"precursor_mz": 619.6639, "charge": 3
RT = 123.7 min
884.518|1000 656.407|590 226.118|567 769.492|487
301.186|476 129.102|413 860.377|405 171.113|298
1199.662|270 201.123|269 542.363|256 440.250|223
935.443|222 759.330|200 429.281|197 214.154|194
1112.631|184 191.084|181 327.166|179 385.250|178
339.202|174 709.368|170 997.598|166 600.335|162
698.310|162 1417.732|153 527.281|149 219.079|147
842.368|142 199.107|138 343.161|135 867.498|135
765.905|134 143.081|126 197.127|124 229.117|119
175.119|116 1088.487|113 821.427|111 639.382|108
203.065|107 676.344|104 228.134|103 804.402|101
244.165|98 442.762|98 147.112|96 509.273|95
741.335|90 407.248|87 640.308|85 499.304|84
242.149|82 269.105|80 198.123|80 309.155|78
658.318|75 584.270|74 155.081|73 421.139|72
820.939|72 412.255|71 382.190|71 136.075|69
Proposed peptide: TPQISMSDIDLNLKGPK
Match confidence: almost certain
Formula: C80H137N21O27S
Cleavages seen: 15 of 16
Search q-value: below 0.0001
Annotation: 147.112 [y1 +K]; 244.165 [y2 +P]; 301.186 [y3 +G]; 429.281 [y4 +K]; 542.363 [y5 +L]; 656.407 [y6 +N]; 769.492 [y7 +L]; 385.250 [y7^2]; 884.518 [y8 +D]; 442.762 [y8^2]; 997.598 [y9 +I]; 499.304 [y9^2]; 1112.631 [y10 +D]; 1199.662 [y11 +S]; 600.335 [y11^2]; 1417.732 [y13 +SM]; 709.368 [y13^2]; 765.905 [y14^2 +I]; 199.107 [b2 +TP]; 327.166 [b3 +Q]; 440.250 [b4 +I]; 527.281 [b5 +S]; 658.318 [b6 +M]; 860.377 [b8 +SD]; 1088.487 [b10 +ID]; 129.102 [y1-H2O]; 412.255 [y4-NH3]; 639.382 [y6-NH3]; 867.498 [y8-NH3]; 820.939 [y15-H2O^2]; 821.427 [y15-NH3^2]; 309.155 [b3-H2O]; 509.273 [b5-H2O]; 640.308 [b6-H2O]; 842.368 [b8-H2O]; 171.113 [a2]; 155.081 [int(GP)]; 191.084 [int(SM-CO)]; 198.123 [int(PQ-CO)]; 201.123 [int(IS)]; 203.065 [int(SD)]; 214.154 [int(QI-CO)]; 219.079 [int(SM)]; 226.118 [int(PQ)]; 228.134 [int(LN)]; 229.117 [int(DI)]; 242.149 [int(QI)]; 339.202 [int(PQI)]; 343.161 [int(DLN)]; 421.139 [int(SMSD)]

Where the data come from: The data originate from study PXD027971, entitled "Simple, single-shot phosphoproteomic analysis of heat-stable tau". Organisms in this study: Macaca mulatta and Rattus norvegicus. The sample: material: dorsolateral prefrontal cortex; time: 25.3 years of age; age group: aged; extract: heat-stable fraction, total lysate (unenriched). Proteolysis was carried out with trypsin. The instrument was Q Exactive.